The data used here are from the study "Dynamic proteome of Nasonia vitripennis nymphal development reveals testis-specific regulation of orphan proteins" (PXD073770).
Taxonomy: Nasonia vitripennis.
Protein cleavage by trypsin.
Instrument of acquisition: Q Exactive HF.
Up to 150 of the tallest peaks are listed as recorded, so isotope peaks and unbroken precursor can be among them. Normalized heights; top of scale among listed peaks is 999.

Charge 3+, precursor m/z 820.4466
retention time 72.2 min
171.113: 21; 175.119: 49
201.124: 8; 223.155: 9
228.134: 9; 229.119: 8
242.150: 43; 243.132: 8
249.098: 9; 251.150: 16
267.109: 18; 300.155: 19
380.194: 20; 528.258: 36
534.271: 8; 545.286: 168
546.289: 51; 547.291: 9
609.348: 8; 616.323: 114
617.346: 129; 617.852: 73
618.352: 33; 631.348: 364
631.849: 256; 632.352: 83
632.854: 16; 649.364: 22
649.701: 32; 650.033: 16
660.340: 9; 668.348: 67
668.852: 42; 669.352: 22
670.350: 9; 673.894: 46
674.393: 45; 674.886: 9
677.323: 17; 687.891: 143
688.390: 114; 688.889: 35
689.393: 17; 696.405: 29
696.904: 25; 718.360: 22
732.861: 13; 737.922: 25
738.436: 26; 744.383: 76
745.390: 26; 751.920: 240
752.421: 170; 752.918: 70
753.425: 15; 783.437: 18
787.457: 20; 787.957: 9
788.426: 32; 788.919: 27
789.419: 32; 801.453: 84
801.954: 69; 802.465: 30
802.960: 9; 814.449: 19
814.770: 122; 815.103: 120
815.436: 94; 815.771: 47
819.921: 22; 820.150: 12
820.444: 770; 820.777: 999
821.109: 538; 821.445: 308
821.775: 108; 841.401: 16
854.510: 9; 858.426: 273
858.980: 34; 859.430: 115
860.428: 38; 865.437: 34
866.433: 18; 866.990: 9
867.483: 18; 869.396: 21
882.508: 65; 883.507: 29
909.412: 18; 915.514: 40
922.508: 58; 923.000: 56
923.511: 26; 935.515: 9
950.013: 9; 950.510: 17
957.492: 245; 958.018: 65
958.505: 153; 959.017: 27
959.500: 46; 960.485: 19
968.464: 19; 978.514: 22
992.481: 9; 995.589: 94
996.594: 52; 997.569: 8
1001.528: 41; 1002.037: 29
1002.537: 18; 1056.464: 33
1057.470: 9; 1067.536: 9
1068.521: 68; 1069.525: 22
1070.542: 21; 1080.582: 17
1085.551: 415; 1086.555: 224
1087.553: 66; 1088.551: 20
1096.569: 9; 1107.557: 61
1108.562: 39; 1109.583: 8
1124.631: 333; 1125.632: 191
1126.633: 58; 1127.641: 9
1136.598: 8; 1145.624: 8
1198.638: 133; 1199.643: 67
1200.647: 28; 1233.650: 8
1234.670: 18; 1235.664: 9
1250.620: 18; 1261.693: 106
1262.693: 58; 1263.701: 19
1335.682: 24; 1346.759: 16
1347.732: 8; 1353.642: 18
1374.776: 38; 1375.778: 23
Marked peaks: 175.119 [y1 +R] | 545.286 [y4 +PC(cam)L] | 616.323 [y5 +A] | 744.383 [y6 +Q] | 858.426 [y7 +N] | 957.492 [y8 +V] | 1085.551 [y9 +Q] | 1198.638 [y10 +I] | 1335.682 [y11 +H] | 668.348 [y11++] | 789.419 [y13++ +IE] | 1080.582 [y18++] | 171.113 [b2 +GL] | 300.155 [b3 +E] | 783.437 [b7] | 882.508 [b8 +V] | 995.589 [b9 +I] | 1124.631 [b10 +E] | 1261.693 [b11 +H] | 631.348 [b11++] | 1374.776 [b12 +I] | 687.891 [b12++] | 751.920 [b13++ +Q] | 801.453 [b14++ +V] | 922.508 [b16++ +NQ] | 958.018 [b17++ +A] | 528.258 [y4-NH3] | 841.401 [y7-NH3] | 1068.521 [y9-NH3] | 1136.598 [y19-NH3++] | 854.510 [a8] | 814.770 [precursor-NH3+++] | 820.444 [precursor+++] | 201.124 [internal EV-CO] | 223.155 [internal HI-CO] | 228.134 [internal QV] | 229.119 [internal EV] | 242.150 [internal IQ] | 243.132 [internal LE] | 249.098 [internal EH-H2O] | 251.150 [internal HI] | 267.109 [internal EH] | 380.194 [internal IEH] | 546.289 [y4 isotope] | 547.291 [y4 2nd isotope] | 631.849 [b11++ isotope] | 632.352 [b11++ 2nd isotope] | 632.854 [b11++ 3rd isotope] | 668.852 [y11++ isotope] | 669.352 [y11++ 2nd isotope] | 688.390 [b12++ isotope] | 688.889 [b12++ 2nd isotope] | 689.393 [b12++ 3rd isotope] | 745.390 [y6 isotope] | 752.421 [b13++ isotope] | 752.918 [b13++ 2nd isotope] | 753.425 [b13++ 3rd isotope] | 801.954 [b14++ isotope] | 815.103 [precursor-NH3+++ isotope] | 815.436 [precursor-NH3+++ 2nd isotope] | 815.771 [precursor-NH3+++ 3rd isotope] | 820.777 [precursor+++ isotope] | 821.109 [precursor+++ 2nd isotope] | 821.445 [precursor+++ 3rd isotope] | 859.430 [y7 isotope] | 860.428 [y7 2nd isotope] | 883.507 [b8 isotope] | 996.594 [b9 isotope] | 1069.525 [y9-NH3 isotope] | 1086.555 [y9 isotope] | 1087.553 [y9 2nd isotope] | 1088.551 [y9 3rd isotope] | 1125.632 [b10 isotope] | 1126.633 [b10 2nd isotope] | 1127.641 [b10 3rd isotope] | 1199.643 [y10 isotope] | 1200.647 [y10 2nd isotope] | 1262.693 [b11 isotope] | 1263.701 [b11 2nd isotope] | 1375.778 [b12 isotope]
Hits: {"GLEVDRLVIEHIQVNQAPC(cam)LR": 0.99}
Mods: carbamidomethylation on C19; Calculated monoisotopic mass: 2458.3115 Da; Error: +2.6 ppm; Explained intensity: 82%; Species: Nasonia vitripennis; Observed mass: 2458.318 Da; Stretches of unproven order: G1-L2, V4-L7, P18-L20